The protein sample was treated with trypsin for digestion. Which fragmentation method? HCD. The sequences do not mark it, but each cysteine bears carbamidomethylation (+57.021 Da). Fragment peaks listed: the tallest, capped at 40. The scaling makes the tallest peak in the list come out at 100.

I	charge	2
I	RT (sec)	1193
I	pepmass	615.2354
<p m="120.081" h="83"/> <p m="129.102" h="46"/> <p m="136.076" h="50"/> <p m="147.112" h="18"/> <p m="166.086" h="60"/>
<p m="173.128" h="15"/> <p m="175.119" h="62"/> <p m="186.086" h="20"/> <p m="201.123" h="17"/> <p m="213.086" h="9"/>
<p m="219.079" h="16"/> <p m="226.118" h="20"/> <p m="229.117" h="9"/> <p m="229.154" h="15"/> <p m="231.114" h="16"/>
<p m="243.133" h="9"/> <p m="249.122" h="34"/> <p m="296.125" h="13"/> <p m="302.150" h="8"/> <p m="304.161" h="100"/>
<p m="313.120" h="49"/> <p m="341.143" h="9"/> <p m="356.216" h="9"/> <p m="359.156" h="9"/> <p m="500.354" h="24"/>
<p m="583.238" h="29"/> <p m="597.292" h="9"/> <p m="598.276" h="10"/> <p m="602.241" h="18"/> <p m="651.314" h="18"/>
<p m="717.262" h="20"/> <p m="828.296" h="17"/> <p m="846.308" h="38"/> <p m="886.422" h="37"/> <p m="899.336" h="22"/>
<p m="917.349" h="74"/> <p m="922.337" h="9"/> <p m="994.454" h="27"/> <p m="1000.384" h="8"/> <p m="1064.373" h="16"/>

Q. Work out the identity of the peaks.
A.
ion	m/z
y1 +F	166.086
y2 +M(ox)	313.120
b3 +DKD	359.156
b6 +AGD	602.241
b7 +D	717.262
b8 +E	846.308
b9 +A	917.349
b10 +M(ox)	1064.373
y2-CH4SO	249.122
y9-CH4SO	922.337
b2-H2O	226.118
b3-H2O	341.143
b8-H2O	828.296
b9-H2O	899.336
b10-CH4SO	1000.384
precursor-CH4SO²⁺	583.238
int AM(ox)	219.079
immonium F	120.081

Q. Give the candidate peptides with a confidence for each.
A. DKDAGDDEAM(ox)F
Certainty: 0.99

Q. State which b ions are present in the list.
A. b3, b6, b7, b8, b9 and b10.

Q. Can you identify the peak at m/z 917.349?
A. The signal at m/z 917.349 is annotated b9: the first 9 residues (DKDAGDDEA), charge 1+.

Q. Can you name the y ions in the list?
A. y1 and y2.

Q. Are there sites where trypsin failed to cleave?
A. missed=1; after K2.